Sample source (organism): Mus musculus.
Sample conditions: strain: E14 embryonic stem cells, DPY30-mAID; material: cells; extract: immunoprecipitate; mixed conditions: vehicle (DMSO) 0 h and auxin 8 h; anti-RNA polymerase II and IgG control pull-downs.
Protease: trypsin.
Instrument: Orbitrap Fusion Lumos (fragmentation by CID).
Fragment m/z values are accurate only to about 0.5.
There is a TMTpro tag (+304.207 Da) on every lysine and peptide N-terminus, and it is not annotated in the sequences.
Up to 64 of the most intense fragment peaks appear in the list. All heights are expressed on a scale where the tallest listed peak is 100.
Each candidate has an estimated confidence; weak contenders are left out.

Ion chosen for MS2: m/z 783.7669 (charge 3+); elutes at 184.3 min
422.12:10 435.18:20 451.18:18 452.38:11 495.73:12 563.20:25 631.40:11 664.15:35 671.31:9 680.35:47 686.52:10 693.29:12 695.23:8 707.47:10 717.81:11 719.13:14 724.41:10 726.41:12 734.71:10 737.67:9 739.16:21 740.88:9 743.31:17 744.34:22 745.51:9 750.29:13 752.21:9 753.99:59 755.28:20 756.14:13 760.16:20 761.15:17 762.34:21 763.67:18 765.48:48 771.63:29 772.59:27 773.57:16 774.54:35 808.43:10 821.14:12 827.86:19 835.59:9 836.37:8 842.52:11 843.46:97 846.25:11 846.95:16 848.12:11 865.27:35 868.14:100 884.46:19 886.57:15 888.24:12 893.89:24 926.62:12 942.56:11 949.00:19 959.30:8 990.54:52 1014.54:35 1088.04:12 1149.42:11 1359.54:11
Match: VGGILVM(ox)PIEDQLTQIM(ox)R - almost certain, 99%
PTMs: oxidation on M7 and oxidation on M17 | Chemical formula: C96[13C]7H178N24[15N]2O31S2 | Precursor mass error: +0.9 ppm | From protein: Protein-L-isoaspartate O-methyltransferase domain-containing protein 1 (Pcmtd1, P59913) | Residues: 183-200 | Residues the ladder does not order: V1-I4, P8-I9, E10-L13
Fragment assignments: 435.18 y3, 563.20 y4, 631.40 b4, 664.15 y5, 680.35 y11++, 726.41 b5-H2O, 744.34 b5, 745.51 b5 iso1, 753.99 y12++, 843.46 b6 or b13++, 893.89 b14++, 949.00 b15-H2O++, 990.54 b7, 1014.54 b16++, 1088.04 b17++, 1149.42 y9, 1359.54 y11